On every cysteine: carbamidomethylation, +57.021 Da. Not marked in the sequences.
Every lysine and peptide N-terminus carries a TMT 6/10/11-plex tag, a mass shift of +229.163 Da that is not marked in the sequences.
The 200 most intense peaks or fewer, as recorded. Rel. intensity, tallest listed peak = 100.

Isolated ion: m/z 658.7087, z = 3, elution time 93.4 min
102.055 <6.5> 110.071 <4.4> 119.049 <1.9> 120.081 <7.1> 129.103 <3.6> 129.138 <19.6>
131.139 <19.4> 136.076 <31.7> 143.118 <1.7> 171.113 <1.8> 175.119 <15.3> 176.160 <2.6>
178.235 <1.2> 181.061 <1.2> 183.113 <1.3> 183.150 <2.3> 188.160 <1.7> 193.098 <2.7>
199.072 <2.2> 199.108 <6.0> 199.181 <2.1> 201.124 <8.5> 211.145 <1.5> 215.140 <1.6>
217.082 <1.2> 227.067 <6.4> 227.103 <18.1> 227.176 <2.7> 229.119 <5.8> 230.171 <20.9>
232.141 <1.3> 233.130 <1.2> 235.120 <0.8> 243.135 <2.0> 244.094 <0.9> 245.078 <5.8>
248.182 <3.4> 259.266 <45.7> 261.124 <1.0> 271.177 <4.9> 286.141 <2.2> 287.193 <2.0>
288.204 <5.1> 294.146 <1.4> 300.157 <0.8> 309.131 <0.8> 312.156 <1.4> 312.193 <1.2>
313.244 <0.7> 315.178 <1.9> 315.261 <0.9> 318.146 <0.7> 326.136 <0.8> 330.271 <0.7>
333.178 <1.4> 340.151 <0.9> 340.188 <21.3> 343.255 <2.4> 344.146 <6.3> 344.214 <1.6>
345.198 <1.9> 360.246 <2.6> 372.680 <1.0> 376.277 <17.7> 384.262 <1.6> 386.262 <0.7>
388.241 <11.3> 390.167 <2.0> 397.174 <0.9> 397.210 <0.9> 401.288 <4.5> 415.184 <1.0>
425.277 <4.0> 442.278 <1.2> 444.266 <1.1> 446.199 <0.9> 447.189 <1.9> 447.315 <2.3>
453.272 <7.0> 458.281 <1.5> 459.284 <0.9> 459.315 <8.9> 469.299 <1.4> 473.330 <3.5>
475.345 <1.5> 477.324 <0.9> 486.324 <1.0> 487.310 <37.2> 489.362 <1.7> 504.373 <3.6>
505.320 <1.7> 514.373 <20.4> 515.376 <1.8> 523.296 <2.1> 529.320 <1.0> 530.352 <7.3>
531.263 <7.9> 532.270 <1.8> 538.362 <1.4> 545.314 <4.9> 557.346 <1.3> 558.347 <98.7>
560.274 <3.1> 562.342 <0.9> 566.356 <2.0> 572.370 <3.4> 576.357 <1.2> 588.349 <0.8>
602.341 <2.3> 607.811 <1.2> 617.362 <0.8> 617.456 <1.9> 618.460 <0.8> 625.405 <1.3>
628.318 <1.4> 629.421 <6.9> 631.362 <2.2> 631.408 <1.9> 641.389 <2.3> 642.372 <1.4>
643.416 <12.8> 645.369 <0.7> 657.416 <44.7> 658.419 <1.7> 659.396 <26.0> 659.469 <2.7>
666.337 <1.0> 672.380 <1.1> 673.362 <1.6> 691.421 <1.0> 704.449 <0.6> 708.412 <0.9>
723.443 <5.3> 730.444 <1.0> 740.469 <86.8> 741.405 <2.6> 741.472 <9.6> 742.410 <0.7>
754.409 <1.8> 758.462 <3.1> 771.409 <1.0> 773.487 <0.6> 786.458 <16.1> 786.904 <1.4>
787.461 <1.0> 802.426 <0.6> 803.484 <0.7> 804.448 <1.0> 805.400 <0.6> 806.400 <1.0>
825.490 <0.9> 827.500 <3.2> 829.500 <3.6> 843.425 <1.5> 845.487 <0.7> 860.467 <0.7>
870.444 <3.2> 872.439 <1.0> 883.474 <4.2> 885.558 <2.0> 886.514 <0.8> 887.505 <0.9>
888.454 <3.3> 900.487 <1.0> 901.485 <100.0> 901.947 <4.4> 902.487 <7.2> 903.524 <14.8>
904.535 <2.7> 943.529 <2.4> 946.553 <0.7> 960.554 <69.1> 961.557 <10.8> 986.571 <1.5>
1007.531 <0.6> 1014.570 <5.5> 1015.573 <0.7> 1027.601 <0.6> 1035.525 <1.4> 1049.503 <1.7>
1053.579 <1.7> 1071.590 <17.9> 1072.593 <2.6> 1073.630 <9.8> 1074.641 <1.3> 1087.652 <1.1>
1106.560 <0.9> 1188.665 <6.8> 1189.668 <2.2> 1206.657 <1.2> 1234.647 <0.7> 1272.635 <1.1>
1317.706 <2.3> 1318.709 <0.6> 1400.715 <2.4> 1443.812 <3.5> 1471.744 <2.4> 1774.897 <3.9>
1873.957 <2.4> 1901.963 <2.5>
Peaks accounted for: y1+ at 175.119; y2+ at 288.204; y3+ at 401.288; y4+ at 514.373; y5+ at 643.416; y6+ at 740.469; y7+ at 903.524; y8+ at 960.554; y9+ at 1073.630; y10+ at 1188.665; y11+ at 1317.706; b1+ at 287.193; b2+ at 388.241; b3+ at 487.310; b4+ at 558.347; b6+ at 786.458; b7+ at 901.485; b8+ at 1014.570; b9+ at 1071.590; b10+ at 1234.647; y2-NH3+ at 271.177; y3-NH3+ at 384.262; y5-H2O+ at 625.405; y6-NH3+ at 723.443; y7-NH3+ at 886.514; y8-NH3+ at 943.529; b3-H2O+ at 469.299; b7-H2O+ at 883.474; b9-H2O+ at 1053.579; a2+ at 360.246; a3+ at 459.315; a4+ at 530.352; a6+ at 758.462; a8+ at 986.571; a10+ at 1206.657; int VA-CO at 143.118; int VA at 171.113; int TV-H2O at 183.113; int PE-CO at 199.108; int LI-CO at 199.181; int TV at 201.124; int EL-CO at 215.140; int ED-CO at 217.082; int ED-H2O at 227.067; int PE at 227.103; int LI at 227.176; int VE at 229.119; int YP-CO at 233.130; int EL at 243.135; int ED at 245.078; int YP at 261.124; int DIG at 286.141; int AVE at 300.157; int GYP at 318.146; int VED-H2O at 326.136; int PEL at 340.188; int VED at 344.146; int YPE at 390.167; int AVED at 415.184; int GYPE at 447.189; int PELI at 453.272; int PELIL at 566.356; imm. E at 102.055; imm. Y at 136.076; intact tag at 230.171; reporter at 129.138; reporter at 131.139; y4+ 13C at 515.376; y6+ 13C at 741.472; b6+ 13C at 787.461; b7+ 13C at 902.487; y7+ 13C at 904.535; y8+ 13C at 961.557; b8+ 13C at 1015.573; b9+ 13C at 1072.593; y9+ 13C at 1074.641; y10+ 13C at 1189.668; y11+ 13C at 1318.709
Top hit: GTVAVEDIGYPELILR (confident)
PTMs: only the fixed ones
Formula: C87[13C]4H149N20[15N]O27
Mass error: +0.3 ppm
Matched intensity: 71%
Species: Bacillus subtilis
Precursor neutral mass: 1973.104 Da

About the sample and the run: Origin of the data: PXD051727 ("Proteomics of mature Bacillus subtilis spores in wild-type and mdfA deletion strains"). The sample is from Bacillus subtilis PY79. Sample details: strain: PY79; material: mature spores; extract: high pH reversed-phase peptide fraction; fraction: 3. Enzyme used for proteolysis: trypsin. MS/MS acquired on Orbitrap Fusion.